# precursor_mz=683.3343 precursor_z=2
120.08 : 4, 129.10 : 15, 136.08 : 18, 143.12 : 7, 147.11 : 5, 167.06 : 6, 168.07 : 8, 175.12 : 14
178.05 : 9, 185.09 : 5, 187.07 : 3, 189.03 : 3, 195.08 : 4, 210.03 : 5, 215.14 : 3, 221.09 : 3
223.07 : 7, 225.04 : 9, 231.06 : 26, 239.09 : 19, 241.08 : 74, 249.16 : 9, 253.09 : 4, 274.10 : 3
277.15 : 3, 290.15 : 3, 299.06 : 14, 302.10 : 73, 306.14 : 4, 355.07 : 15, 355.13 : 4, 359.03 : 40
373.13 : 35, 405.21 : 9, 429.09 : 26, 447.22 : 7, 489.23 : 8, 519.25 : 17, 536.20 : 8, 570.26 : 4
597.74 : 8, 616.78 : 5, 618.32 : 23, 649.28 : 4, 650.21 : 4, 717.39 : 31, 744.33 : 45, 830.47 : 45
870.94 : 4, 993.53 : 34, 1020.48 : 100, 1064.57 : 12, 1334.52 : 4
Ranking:
#1 DDAAYIVVNGSNK | very high
Chemical formula: C58H92N16O22; Error: -2.3 ppm; Bond coverage: 9 of 12; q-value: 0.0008; Source protein: 40-residue YVTN family beta-propeller repeat-containing protein (SAMN05444388_10373, A0A1M5KH69); Protein's organism: Flavobacterium johnsoniae; Order not fixed by the main ion series: G10-N12
Identified fragments:
302.10	b3
830.47	y8
373.13	b4
993.53	y9
717.39	y7
231.06	b2
618.32	y6
136.08	Imm-Y
519.25	y5
129.10	y1-H2O
1064.57	y10
405.21	y4
249.16	YI-CO internal
536.20	b5
147.11	y1
649.28	b6
306.14	AAY internal
355.13	b4-H2O
274.10	a3
277.15	YI internal
187.07	DA internal

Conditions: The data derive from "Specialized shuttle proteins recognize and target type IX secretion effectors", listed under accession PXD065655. The sample analysed here came from Flavobacterium johnsoniae. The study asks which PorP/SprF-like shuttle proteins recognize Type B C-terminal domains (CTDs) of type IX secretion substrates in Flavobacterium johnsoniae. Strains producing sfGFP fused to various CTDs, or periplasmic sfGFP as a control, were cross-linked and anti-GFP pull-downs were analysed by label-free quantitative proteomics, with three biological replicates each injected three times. Experimental condition: strain: CJ1827 (streptomycin-resistant derivative of ATCC 17061); material: cell lysate; medium: Casitone Yeast Extract (CYE); extract: anti-GFP co-immunoprecipitation after DSSO cross-linking. Enzyme: trypsin. Note that the instrument was Q Exactive Plus. Fragments with a clear isotope pattern were recalculated as singly charged ions.